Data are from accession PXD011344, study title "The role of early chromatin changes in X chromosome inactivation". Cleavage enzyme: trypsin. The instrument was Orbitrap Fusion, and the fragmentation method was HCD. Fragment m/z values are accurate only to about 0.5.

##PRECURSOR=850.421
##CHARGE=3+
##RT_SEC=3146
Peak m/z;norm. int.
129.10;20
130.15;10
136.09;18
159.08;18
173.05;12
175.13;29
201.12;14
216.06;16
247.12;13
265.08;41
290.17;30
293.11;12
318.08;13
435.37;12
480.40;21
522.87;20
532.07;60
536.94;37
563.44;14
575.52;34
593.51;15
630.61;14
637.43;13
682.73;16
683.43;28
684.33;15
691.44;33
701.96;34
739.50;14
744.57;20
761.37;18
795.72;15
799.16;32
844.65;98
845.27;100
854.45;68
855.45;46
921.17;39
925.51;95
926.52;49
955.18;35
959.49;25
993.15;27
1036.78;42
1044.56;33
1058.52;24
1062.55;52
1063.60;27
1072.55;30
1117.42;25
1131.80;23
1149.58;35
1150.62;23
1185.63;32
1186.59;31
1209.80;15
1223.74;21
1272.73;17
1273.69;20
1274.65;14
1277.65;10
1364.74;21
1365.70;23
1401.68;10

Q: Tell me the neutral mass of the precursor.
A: The expression (m/z − 1.00728) × 3 evaluates to 2548.241 Da.

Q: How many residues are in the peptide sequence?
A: 20 amino acid residues.

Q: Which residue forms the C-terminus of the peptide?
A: It is arginine (R).

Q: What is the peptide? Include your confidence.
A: MWENRQNLLSQSHAYQQFLR (99%)

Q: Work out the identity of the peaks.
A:
136.09: imm Y
159.08: imm W
175.13: y1+
290.17: a2+
318.08: b2+
435.37: y3+
480.40: b7++
532.07: y8++
536.94: b8++
563.44: y4+
575.52: y9++
593.51: b9++
682.73: y11++
691.44: y5+
701.96: y17+++
739.50: y12++
744.57: b12++
844.65: parent-H2O+++
845.27: b6+
854.45: y6+
855.45: y6+ M+1
921.17: b15-H2O++
925.51: y7+
926.52: y7+ M+1
959.49: b7+
1044.56: y8-H2O+
1062.55: y8+
1063.60: y8+ M+1
1072.55: b8+
1131.80: b18++
1149.58: y9+
1150.62: y9+ M+1
1185.63: b9+
1209.80: y19++
1272.73: b10+
1277.65: y10+
1364.74: y11+

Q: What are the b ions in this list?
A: b2, b6, b7, b8, b9, b10, b12 and b18.

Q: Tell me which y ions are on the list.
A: y1, y3, y4, y5, y6, y7, y8, y9, y10, y11, y12, y17 and y19.

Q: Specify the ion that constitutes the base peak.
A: m/z: 845.27 | Ion: b6+ | Description: the first 6 residues (MWENRQ), charge 1+

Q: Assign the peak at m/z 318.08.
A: You are looking at b2+ at m/z 318.08, which corresponds to the first 2 residues (MW), charge 1+.